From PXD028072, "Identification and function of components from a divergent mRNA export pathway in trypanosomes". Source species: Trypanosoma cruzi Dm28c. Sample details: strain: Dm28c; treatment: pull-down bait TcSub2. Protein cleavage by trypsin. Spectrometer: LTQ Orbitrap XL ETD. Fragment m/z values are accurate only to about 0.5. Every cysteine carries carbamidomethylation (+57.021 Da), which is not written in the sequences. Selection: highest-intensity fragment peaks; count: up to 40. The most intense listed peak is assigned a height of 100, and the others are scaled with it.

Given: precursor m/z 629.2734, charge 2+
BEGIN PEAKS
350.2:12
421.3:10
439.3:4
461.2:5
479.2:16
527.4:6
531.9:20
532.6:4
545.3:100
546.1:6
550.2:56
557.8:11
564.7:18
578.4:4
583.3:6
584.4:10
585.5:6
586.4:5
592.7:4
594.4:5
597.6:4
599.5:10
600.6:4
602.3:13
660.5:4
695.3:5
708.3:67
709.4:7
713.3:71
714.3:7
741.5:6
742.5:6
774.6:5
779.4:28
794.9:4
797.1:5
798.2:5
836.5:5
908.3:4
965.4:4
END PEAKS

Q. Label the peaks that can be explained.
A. 350.2 = b3; 461.2 = b4-H2O; 479.2 = b4; 527.4 = y5-H2O; 545.3 = y5; 546.1 = y5 iso1; 550.2 = b5; 564.7 = y10++; 695.3 = b6-H2O; 708.3 = y6; 709.4 = y6 iso1; 713.3 = b6; 714.3 = b6 iso1; 779.4 = y7; 908.3 = y8; 965.4 = y9

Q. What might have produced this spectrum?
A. (+42.01)-SYGEAYPTGDR
ID confidence: firm, 99%